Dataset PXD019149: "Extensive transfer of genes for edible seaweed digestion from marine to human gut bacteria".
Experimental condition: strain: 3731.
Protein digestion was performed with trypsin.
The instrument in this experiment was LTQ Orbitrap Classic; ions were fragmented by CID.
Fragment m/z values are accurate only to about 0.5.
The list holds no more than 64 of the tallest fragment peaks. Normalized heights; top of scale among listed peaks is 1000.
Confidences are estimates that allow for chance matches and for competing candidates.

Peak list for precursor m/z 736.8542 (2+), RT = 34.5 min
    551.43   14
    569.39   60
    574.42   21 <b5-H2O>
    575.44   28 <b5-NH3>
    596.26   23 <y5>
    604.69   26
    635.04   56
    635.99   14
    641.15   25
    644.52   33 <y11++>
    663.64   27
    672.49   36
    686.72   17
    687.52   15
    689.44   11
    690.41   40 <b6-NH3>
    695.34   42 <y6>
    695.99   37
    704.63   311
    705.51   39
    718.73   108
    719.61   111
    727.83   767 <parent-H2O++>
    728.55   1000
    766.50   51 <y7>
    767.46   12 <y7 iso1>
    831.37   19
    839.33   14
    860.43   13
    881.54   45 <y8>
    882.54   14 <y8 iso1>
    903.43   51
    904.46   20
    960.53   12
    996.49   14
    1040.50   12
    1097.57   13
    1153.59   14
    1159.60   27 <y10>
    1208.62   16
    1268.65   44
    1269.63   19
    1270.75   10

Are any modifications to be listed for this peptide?
No, nothing to report.

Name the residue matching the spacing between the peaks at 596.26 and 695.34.
They sit 99.08 apart, and that matches valine (V) (residue mass 99.07).

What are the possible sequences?
QGKYDDAVNAYTK (confidence 99%)

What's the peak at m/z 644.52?
m/z 644.52 corresponds to y11++, i.e. the last 11 residues (KYDDAVNAYTK), charge 2+.

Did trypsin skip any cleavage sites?
1 missed: after K3.